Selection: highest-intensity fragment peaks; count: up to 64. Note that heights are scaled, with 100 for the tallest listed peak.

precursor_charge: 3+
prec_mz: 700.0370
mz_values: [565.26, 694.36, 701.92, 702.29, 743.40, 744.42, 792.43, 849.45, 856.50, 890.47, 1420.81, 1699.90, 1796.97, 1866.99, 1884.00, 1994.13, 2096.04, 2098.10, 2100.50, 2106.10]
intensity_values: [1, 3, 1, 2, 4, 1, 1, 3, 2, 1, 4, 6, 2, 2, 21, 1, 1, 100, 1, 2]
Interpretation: DVSVNYK(lac)HNLIEVRPDK
Confidence in the match: 80%
Lower-ranked matches: none found
Precursor neutral mass: 2097.089 Da
Annotated peaks: b9^2 at 565.26, p-NH3^3 at 694.36, y6 at 743.40, y12^2 at 792.43, y13^2 at 849.45, y7 at 856.50, y14-NH3^2 at 890.47, y11 at 1420.81, y14 at 1796.97, y15-NH3 at 1866.99, y15 at 1884.00, p at 2098.10

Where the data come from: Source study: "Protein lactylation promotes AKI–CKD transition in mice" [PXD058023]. This one is from Mus musculus. Conditions of this sample: material: kidney. Cleaved with trypsin. Mass spectrometer: timsTOF Pro. These are deconvoluted peaks, so an ion of higher charge, the precursor included, can appear at its 1+ m/z.